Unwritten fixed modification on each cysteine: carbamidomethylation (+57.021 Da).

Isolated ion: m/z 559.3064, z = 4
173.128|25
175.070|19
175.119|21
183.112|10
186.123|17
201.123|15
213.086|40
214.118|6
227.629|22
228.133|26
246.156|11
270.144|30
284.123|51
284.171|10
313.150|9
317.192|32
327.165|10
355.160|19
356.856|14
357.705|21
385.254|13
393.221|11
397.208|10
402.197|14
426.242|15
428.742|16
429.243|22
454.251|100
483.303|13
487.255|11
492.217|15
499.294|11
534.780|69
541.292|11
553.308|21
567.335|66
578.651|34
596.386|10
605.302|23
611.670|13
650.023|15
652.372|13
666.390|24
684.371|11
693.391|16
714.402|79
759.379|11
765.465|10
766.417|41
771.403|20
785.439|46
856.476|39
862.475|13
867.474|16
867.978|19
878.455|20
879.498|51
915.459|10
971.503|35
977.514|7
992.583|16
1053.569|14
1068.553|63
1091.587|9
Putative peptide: SSLNVLRPGEIPDAAFIHAAR, secure
PTMs: none
Elemental formula: C99H160N30O29
Calculated monoisotopic mass: 2233.1967 Da
Mass error: -0.1 ppm
Cleavages seen: 14 of 20
Neutral mass: 2233.196 Da
Identified fragments:
173.128|25 (int SL-CO)
175.070|19 (b2)
175.119|21 (y1)
183.112|10 (int SL-H2O)
186.123|17 (int NV-CO)
201.123|15 (int SL)
213.086|40 (int PD)
214.118|6 (int NV)
227.629|22 (y4++)
228.133|26 (int LN)
246.156|11 (y2)
270.144|30 (b3-H2O)
284.123|51 (int PGE)
284.171|10 (y5++)
313.150|9 (unassigned)
317.192|32 (y3)
327.165|10 (unassigned)
355.160|19 (int PDAA)
356.856|14 (y10+++)
357.705|21 (y6++)
385.254|13 (unassigned)
393.221|11 (y7++)
397.208|10 (int PGEI)
402.197|14 (b4)
426.242|15 (unassigned)
428.742|16 (y8++)
429.243|22 (unassigned)
454.251|100 (y4)
483.303|13 (int NVLR)
487.255|11 (unassigned)
492.217|15 (unassigned)
499.294|11 (unassigned)
534.780|69 (y10++)
541.292|11 (unassigned)
553.308|21 (unassigned)
567.335|66 (y5)
578.651|34 (y16+++)
596.386|10 (unassigned)
605.302|23 (unassigned)
611.670|13 (y17+++)
650.023|15 (unassigned)
652.372|13 (unassigned)
666.390|24 (unassigned)
684.371|11 (unassigned)
693.391|16 (unassigned)
714.402|79 (y6)
759.379|11 (unassigned)
765.465|10 (unassigned)
766.417|41 (unassigned)
771.403|20 (unassigned)
785.439|46 (y7)
856.476|39 (y8)
862.475|13 (unassigned)
867.474|16 (y16++)
867.978|19 (y16++ isotope)
878.455|20 (unassigned)
879.498|51 (unassigned)
915.459|10 (unassigned)
971.503|35 (y9)
977.514|7 (unassigned)
992.583|16 (unassigned)
1053.569|14 (b10)
1068.553|63 (y10)
1091.587|9 (unassigned)

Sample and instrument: Organism of origin: Homo sapiens. The sample: strain: K562; treatment: none (nuclear proteome); extract: nuclear extract, FASP digest; method: label-free, SAX fractionation; fraction: SAX pH 11. MS/MS fragmentation: HCD.